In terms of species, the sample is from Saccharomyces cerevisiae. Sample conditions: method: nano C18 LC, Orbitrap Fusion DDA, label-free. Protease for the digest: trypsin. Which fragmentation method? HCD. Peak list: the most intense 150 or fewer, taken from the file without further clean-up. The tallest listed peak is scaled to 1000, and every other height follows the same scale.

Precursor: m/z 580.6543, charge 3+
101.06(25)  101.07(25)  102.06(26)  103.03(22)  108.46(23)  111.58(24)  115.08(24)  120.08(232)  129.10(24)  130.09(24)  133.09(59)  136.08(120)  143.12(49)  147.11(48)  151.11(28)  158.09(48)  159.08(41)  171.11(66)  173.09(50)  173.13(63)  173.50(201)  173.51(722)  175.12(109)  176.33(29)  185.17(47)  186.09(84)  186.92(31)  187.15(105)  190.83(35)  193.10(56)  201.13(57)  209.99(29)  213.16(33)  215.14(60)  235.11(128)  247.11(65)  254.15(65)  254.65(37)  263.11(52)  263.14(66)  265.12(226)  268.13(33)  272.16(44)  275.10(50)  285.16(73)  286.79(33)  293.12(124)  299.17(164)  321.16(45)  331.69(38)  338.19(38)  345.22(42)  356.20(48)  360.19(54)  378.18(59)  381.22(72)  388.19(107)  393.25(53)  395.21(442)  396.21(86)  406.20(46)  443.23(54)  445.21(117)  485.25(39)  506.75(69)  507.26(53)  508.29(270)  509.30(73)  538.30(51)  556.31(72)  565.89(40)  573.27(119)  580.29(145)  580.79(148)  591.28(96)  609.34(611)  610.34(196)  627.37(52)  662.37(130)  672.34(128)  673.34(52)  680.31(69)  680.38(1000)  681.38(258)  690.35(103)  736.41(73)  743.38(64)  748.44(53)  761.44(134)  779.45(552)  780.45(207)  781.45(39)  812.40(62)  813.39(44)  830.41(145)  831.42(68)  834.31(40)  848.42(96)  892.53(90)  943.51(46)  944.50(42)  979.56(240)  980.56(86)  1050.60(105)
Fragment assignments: 175.12 = y1, 338.19 = y2, 395.21 = y3, 508.29 = y4, 254.65 = y4^2, 609.34 = y5, 680.38 = y6, 779.45 = y7, 892.53 = y8, 979.56 = y9, 1050.60 = y10, 293.12 = b2, 406.20 = b3, 591.28 = b5, 690.35 = b6, 848.42 = b8, 158.09 = y1-NH3, 321.16 = y2-NH3, 378.18 = y3-NH3, 662.37 = y6-H2O, 331.69 = y6-H2O^2, 761.44 = y7-H2O, 381.22 = y7-H2O^2, 275.10 = b2-H2O, 388.19 = b3-H2O, 445.21 = b4-H2O, 573.27 = b5-H2O, 672.34 = b6-H2O, 743.38 = b7-H2O, 830.41 = b8-H2O, 943.51 = b9-H2O, 102.06 = a1, 265.12 = a2, 143.12 = int. LG-CO, 159.08 = int. AS, 171.11 = int. LG, 173.09 = int. AT, 173.13 = int. SI-CO, 185.17 = int. IV-CO, 186.09 = int. GQ, 187.15 = int. TI-CO, 201.13 = int. SI, 213.16 = int. IV, 215.14 = int. TI, 254.15 = int. ASI-H2O, 272.16 = int. ASI, 285.16 = int. GQV, 299.17 = int. LGQ, 356.20 = int. GQVA, 101.07 = immonium Q, 136.08 = immonium Y, 396.21 = y3 iso1, 509.30 = y4 iso1, 610.34 = y5 iso1, 673.34 = b6-H2O iso1, 681.38 = y6 iso1, 780.45 = y7 iso1, 781.45 = y7 iso2, 831.42 = b8-H2O iso1, 980.56 = y9 iso1
Potential peptides:
  EYLGQVASIVATIGYR (confidence 99%)
Monoisotopic mass: 1738.9254 Da; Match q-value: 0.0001; Protein match: Carbamoyl phosphate synthase arginine-specific large chain (CPA2, P03965); Protein positions: 978-993; Observed mass: 1738.941 Da